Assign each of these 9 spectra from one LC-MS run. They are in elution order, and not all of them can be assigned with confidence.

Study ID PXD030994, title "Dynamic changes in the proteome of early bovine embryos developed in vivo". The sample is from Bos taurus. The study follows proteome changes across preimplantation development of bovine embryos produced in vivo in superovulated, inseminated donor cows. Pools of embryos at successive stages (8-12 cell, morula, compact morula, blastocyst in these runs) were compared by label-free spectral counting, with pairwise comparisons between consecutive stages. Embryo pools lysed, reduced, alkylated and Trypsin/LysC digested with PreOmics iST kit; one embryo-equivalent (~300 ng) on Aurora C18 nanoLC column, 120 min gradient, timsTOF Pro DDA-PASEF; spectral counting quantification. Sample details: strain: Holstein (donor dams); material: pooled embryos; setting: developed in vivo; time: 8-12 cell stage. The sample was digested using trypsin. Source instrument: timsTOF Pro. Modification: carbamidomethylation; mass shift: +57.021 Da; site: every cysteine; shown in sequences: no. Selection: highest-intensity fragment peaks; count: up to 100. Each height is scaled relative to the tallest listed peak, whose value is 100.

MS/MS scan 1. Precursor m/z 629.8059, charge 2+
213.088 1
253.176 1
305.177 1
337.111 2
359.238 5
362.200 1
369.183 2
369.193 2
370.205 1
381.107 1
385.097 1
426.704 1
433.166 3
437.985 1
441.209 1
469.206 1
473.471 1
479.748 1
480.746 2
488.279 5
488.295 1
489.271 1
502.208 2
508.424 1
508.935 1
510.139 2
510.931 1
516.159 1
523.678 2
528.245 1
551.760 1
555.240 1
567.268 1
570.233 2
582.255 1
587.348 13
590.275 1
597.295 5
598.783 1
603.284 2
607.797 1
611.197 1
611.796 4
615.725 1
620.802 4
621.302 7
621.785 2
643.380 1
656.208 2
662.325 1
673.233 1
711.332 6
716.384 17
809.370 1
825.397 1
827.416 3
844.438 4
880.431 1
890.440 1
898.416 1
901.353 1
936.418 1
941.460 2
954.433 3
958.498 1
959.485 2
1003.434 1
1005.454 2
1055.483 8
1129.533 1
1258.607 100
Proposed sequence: unassigned

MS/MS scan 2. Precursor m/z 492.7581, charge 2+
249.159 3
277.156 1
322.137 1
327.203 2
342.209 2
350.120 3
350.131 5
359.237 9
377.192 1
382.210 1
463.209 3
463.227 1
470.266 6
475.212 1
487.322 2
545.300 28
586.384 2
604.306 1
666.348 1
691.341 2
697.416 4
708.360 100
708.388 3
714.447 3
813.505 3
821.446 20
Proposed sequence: no reliable match

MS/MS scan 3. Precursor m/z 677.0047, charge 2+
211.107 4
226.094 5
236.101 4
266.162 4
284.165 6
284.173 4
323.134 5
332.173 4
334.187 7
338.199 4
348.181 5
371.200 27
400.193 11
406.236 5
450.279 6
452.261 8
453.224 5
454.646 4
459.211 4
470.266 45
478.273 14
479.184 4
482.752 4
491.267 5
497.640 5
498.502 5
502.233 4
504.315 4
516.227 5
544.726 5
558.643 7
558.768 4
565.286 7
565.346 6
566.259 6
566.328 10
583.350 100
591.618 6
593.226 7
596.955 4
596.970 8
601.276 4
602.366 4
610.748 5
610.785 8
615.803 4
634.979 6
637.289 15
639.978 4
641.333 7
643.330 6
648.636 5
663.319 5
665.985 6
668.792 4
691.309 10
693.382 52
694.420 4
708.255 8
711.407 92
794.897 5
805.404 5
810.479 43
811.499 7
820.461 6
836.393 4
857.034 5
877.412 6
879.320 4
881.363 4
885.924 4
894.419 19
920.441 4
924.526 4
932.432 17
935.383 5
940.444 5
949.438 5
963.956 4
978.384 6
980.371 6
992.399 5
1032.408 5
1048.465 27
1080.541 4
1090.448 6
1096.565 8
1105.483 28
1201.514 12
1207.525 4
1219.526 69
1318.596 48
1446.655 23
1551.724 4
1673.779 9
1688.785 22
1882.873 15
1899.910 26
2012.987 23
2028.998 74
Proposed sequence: no reliable match

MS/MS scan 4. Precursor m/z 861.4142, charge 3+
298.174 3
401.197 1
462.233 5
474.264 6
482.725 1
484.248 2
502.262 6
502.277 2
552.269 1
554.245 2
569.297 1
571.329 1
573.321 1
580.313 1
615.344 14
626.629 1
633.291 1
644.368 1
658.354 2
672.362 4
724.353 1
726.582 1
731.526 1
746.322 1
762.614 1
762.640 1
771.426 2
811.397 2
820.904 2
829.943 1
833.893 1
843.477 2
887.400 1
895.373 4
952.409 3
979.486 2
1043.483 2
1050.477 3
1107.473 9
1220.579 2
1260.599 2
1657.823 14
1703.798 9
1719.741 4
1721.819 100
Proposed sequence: no confident match

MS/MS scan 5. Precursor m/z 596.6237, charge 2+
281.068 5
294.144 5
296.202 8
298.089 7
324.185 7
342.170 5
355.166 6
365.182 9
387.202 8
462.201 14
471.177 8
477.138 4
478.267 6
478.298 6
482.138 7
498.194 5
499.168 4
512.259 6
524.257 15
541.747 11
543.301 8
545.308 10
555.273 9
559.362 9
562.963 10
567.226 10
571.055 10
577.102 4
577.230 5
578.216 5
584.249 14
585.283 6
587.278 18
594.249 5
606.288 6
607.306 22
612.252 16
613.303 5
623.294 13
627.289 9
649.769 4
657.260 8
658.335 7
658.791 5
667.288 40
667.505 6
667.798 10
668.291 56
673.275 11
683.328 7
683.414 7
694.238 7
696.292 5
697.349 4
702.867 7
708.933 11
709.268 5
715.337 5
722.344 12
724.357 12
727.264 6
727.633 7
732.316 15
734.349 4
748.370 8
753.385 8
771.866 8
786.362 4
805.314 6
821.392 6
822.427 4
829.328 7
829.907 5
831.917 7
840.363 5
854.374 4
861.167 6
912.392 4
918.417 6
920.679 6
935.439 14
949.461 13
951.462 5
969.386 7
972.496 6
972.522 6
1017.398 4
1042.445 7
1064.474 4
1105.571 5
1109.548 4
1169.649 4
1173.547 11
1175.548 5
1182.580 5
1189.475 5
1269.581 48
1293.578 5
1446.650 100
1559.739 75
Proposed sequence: no reliable match

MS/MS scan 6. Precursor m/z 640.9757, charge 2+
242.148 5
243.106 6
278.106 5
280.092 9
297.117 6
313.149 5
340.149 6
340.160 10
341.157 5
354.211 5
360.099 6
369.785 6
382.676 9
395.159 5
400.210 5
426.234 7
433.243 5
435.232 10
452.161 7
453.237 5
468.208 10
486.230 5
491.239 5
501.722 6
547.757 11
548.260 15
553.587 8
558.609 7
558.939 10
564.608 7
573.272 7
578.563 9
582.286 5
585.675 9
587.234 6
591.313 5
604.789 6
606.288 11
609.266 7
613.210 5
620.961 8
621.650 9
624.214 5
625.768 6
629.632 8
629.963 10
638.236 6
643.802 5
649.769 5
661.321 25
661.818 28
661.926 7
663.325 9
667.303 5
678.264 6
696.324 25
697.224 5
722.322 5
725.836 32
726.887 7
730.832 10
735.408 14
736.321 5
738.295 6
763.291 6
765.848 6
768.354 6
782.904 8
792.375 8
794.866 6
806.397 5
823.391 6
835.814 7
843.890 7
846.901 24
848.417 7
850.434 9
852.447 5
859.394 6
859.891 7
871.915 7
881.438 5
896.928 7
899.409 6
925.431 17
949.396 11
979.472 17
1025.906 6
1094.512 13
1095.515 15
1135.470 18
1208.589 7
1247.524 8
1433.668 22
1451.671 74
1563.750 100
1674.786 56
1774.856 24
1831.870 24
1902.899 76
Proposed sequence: no reliable match

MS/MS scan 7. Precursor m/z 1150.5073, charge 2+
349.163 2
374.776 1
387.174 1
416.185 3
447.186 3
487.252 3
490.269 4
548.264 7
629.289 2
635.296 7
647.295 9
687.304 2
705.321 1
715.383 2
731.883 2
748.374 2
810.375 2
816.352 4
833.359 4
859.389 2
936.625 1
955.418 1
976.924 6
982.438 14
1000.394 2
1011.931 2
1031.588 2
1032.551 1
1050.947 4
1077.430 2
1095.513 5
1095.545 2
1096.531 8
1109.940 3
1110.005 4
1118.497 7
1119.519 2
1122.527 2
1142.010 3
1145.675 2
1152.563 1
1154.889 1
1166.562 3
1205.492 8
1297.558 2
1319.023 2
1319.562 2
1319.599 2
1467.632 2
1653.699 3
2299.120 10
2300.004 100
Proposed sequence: SIM[Oxidation]GLEGEDEGAISM[Oxidation]LSDNTAK, 0.90
Elemental formula: C92H154N24O40S2 | Explained intensity: 65% | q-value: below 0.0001
Interpreted peaks:
548.264,y5
635.296,y6
748.374,y7
982.438,y9
1095.545,y10
1166.562,y11
1467.632,y14
1653.699,y16
976.924,y19^2
647.295,b6
833.359,b8
1077.430,b10
1205.492,b12
387.174,b4-H2O
629.289,b6-H2O
1142.010,prec-NH3^2
2300.004,prec
447.186,M[Oxidation]GLE internal

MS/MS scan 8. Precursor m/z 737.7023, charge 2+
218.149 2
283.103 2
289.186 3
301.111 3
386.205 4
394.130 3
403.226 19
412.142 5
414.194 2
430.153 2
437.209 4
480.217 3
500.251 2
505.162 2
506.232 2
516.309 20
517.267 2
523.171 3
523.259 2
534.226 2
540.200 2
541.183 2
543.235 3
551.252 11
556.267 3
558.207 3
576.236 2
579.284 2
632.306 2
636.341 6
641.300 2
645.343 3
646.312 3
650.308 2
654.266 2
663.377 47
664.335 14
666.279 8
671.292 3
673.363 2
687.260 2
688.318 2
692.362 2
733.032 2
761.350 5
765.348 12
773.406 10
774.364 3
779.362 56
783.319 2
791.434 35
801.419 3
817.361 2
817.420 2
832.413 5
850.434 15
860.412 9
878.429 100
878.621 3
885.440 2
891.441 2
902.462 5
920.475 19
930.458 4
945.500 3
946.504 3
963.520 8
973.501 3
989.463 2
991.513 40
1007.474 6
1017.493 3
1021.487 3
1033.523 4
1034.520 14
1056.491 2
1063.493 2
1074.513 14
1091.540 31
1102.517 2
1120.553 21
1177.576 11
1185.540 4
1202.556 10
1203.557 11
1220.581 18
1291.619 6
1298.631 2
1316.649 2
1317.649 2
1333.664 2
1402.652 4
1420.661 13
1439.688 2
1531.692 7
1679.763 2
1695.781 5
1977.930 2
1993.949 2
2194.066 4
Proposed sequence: unassigned
Several fragments fit a peptide of similar m/z: LGEHNIDVLEGNEQFINAAK [z=3] - y2 218.149, y3 289.186, y9 1034.520, b12 1291.619, b13 1420.661, b18 1993.949

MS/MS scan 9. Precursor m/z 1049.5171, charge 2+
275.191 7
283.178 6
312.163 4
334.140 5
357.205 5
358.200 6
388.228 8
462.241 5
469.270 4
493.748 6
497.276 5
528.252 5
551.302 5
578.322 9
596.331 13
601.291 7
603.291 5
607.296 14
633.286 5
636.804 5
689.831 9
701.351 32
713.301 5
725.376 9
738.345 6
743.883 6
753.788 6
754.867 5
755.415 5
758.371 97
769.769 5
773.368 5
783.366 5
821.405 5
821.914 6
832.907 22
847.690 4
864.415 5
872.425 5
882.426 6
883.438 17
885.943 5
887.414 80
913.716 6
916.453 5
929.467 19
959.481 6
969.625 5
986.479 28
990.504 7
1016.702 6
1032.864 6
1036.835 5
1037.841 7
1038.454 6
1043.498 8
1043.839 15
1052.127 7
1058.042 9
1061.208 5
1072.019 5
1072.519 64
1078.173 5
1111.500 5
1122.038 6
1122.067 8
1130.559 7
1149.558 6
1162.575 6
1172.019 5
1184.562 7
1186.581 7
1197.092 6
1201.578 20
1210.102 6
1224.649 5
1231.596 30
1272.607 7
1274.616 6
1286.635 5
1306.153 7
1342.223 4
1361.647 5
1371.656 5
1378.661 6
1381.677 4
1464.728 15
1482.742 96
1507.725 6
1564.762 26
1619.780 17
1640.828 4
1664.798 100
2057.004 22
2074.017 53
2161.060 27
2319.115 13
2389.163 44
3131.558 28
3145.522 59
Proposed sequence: none found